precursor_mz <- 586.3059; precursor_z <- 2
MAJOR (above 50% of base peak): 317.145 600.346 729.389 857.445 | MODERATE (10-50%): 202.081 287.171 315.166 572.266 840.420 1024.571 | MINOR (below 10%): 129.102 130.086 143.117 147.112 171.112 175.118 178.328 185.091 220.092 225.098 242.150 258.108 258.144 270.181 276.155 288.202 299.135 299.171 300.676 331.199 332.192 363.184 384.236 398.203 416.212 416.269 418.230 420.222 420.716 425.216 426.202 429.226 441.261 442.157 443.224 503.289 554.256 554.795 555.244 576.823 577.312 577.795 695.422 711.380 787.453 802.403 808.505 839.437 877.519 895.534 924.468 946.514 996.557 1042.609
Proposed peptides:
1. SGGLQEPSQIR, 0.99
Modifications: none
Calculated mass: 1170.5993 Da
Error: -1.8 ppm
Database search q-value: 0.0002
Cleavage: one end was not made by the enzyme
Stretches of unproven order: S1-G3, S8-Q9
Identified fragments: internal GL-CO = 143.117, internal GL = 171.112, y1 = 175.118, internal PS = 185.091, b3 = 202.081, internal LQ = 242.150, internal QE = 258.108, a4 = 287.171, y2 = 288.202, internal GLQ = 299.171, y5++ = 300.676, b4 = 315.166, y7-H2O++ = 420.222, y7-NH3++ = 420.716, b5-H2O = 425.216, y7++ = 429.226, b5 = 443.224, y4 = 503.289, b6-H2O = 554.256, b6-NH3 = 555.244, b6 = 572.266, p-NH3++ = 577.795, y5 = 600.346, y6-H2O = 711.380, y6 = 729.389, y7-H2O = 839.437, y7-NH3 = 840.420, y7 = 857.445

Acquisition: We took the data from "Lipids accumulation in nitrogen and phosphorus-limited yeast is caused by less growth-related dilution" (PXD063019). Species listed for the study: Yarrowia lipolytica and Rhodotorula toruloides. Sample conditions: strain: IFO0880; material: cells; method: label-free data-dependent acquisition, Orbitrap Fusion Lumos. Proteolysis was carried out with trypsin. MS2 fragmentation method: HCD.